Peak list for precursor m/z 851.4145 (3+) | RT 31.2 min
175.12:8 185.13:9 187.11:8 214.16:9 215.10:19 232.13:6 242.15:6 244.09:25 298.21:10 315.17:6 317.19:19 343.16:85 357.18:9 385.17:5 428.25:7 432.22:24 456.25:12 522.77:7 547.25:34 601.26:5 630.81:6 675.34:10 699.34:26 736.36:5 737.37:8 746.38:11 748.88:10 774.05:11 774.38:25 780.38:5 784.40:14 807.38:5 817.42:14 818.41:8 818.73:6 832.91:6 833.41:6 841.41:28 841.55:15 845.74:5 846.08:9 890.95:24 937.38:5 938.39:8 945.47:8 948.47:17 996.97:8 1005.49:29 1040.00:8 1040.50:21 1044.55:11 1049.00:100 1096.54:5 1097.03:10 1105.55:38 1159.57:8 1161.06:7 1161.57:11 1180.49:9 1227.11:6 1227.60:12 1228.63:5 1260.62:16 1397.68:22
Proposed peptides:
1) VDQLSNDVNAVHTDVQAAKDDAAR	almost certain
Modified residues: none; Theoretical neutral mass: 2551.2263 Da; Precursor mass error: -1.8 ppm; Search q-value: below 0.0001; From protein: Major outer membrane lipoprotein Lpp (lpp, Q7N3U8); Species: Photorhabdus laumondii; Precursor neutral mass: 2551.222 Da
What each peak is: y_1 175.12, y_3 317.19, y_4 432.22, y_5 547.25, y_6 675.34, y_7 746.38, y_8 817.42, y_9 945.47, y_10 1044.55, y_10²⁺ 522.77, y_11 1159.57, y_12 1260.62, y_12²⁺ 630.81, y_13 1397.68, y_13²⁺ 699.34, y_14²⁺ 748.88, y_15²⁺ 784.40, y_16²⁺ 841.41, y_17²⁺ 890.95, y_18²⁺ 948.47, y_19²⁺ 1005.49, y_20²⁺ 1049.00, y_21²⁺ 1105.55, y_21³⁺ 737.37, b_2 215.10, b_3 343.16, b_4 456.25, y_16-NH3²⁺ 832.91, y_19-NH3²⁺ 996.97, y_20-H2O²⁺ 1040.00, y_20-NH3²⁺ 1040.50, y_21-H2O²⁺ 1096.54, y_21-NH3²⁺ 1097.03, y_22-NH3²⁺ 1161.06, a_2 187.11, a_3 315.17, a_4 428.25, precursor-NH3³⁺ 845.74, int QL-CO 214.16, int QL 242.15, int DQ 244.09, int DQL 357.18, y_8 13C 818.41, y_16-NH3²⁺ 13C 833.41, precursor-NH3³⁺ 13C 846.08, y_22-NH3²⁺ 13C 1161.57

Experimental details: Biological source: Photorhabdus laumondii. enzyme=trypsin. MS/MS acquired on Q Exactive.